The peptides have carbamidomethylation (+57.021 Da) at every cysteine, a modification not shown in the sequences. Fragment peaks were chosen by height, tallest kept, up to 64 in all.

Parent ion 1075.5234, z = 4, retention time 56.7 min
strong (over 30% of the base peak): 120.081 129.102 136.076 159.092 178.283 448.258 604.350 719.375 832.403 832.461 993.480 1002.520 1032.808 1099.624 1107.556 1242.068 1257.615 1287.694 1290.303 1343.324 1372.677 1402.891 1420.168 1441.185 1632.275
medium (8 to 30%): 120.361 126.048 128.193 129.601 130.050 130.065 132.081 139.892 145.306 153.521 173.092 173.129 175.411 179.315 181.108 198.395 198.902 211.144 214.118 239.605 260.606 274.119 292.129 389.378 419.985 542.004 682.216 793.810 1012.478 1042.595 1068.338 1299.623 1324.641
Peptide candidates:
#1 WSGTVTVDTTIQEHRDRGDTYNGQFFTSGPLIDGVLGMK - 0.90
PTMs: none | Formula: C188H288N52O62S | Monoisotopic mass: 4298.0702 Da | Precursor mass error: -1.3 ppm | Bonds covered: 9 of 38 | Protein: Colicin I receptor (cirA, P17315) | Precursor neutral mass: 4298.064 Da
Annotation: y4 = 448.26 | y6 = 604.35 | y7 = 719.38 | y8 = 832.46 | y10 = 1042.60 | y11 = 1099.62 | y13 = 1287.69 | y25^2+ = 1372.68 | b2 = 274.12 | y1-18 = 129.10 | F immonium = 120.08 | Y immonium = 136.08 | W immonium = 159.09

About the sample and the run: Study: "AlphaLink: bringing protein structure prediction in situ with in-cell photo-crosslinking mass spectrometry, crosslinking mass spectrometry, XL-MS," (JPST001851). The origin of the sample is Escherichia coli. Sample details: run type: fraction series; strain: K12; material: cells; treatment: photo-leucine labelling and in-cell UV crosslinking; dose: 0.75 mM photo-leucine; time: 22 h growth; medium: M9 minimal medium with 0.2% glucose; extract: membrane fraction, crosslinked peptides enriched by SCX and SEC; fraction: SCX20_SEC6. The peptides result from digestion with trypsin. Acquired on Orbitrap Fusion Lumos.